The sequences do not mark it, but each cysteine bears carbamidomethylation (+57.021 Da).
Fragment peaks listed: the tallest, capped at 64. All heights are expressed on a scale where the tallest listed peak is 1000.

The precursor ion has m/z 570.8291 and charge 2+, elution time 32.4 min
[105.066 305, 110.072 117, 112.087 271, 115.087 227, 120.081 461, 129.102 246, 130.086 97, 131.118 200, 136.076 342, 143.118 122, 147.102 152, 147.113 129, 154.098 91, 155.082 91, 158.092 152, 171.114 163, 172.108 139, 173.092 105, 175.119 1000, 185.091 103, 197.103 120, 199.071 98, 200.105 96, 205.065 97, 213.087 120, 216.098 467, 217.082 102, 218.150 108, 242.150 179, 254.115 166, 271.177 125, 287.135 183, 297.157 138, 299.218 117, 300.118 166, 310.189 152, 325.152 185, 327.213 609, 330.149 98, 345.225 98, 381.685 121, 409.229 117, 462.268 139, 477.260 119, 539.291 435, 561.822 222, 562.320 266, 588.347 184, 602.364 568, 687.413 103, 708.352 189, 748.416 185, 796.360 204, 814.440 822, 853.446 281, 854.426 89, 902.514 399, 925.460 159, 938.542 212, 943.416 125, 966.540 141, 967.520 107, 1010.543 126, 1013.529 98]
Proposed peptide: LGRPDGISGLR
Conf.: firm
Runners-up: none in contention
Modifications: none
Theoretical neutral mass: 1139.6411 Da
Intensity explained: 47%
Backbone bonds with an ion: 6 of 10
Protein match: Uncharacterized protein (CHLRE_12g511750v5, A8IKV8)
Protein positions: 168-178
Observed mass: 1139.644 Da
Stretches of unproven order: L1-G2, P4-D5, G6-S8
Marked peaks: 175.119 (y1), 345.225 (y3), 602.364 (y6), 814.440 (y8), 171.114 (b2), 327.213 (b3), 539.291 (b5), 853.446 (b9), 966.540 (b10), 158.092 (y1-17), 271.177 (y2-17), 477.260 (y9-17^2), 1010.543 (y10-17), 310.189 (b3-17), 143.118 (a2), 299.218 (a3), 938.542 (a10), 561.822 (prec-18^2), 562.320 (prec-17^2), 185.091 (PD-28 internal), 213.087 (PD internal), 112.087 (Imm-R-17)

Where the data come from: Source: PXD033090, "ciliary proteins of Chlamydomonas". The biological material was derived from Chlamydomonas reinhardtii. Recorded for this sample: strain: 21gr (CC-1690, mt+); genotype: wild type; material: cilia. Enzyme: trypsin. Precursors were fragmented using HCD; instrument: Q Exactive HF.